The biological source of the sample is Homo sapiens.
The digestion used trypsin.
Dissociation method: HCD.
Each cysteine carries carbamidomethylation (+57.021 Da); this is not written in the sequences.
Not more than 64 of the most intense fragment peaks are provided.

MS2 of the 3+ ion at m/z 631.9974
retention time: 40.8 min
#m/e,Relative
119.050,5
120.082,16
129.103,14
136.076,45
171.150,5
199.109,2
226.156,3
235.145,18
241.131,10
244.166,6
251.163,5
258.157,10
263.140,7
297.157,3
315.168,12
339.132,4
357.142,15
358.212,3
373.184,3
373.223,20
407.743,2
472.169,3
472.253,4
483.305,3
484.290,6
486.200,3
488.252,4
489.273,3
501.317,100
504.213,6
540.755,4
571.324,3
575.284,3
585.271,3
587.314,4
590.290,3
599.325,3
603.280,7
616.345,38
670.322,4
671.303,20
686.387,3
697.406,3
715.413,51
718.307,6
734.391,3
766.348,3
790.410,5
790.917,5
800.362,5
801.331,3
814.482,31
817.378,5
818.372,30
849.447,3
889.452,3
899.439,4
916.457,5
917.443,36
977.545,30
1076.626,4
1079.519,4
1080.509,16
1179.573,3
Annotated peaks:
immonium F 120.082
y(1)-H2O 129.103
immonium Y 136.076
y(2)-H2O 226.156
int VY-CO 235.145
y(2) 244.166
y(4)²⁺ 251.163
int TR 258.157
int VY 263.140
b(3)-H2O 297.157
b(3) 315.168
int N[Deamidated]PGS 357.142
y(6)²⁺ 358.212
int DTR 373.184
y(7)²⁺ 407.743
int VDTR 472.253
y(4)-H2O 483.305
y(4)-NH3 484.290
y(8)²⁺ 489.273
y(4) 501.317
int PGSDF 504.213
b(10)²⁺ 540.755
b(11)²⁺ 590.290
int PGSDFV 603.280
y(5) 616.345
b(7) 671.303
y(6)-H2O 697.406
y(6) 715.413
y(14)²⁺ 790.410
y(14)²⁺ M+1 790.917
b(8)-H2O 800.362
y(7) 814.482
b(8) 818.372
b(9) 917.443
y(8) 977.545
b(10) 1080.509
b(11) 1179.573
Top candidate: KAN[Deamidated]PGSDFVYVVDTRPK - firm, 99%
Mods: deamidation on N3; Error: +3.8 ppm; Explained intensity: 83%; Bonds covered: 9 of 16; Protein match: Phosphatidylinositol-3-phosphate phosphatase MTMR7 (MTMR7, Q9Y216)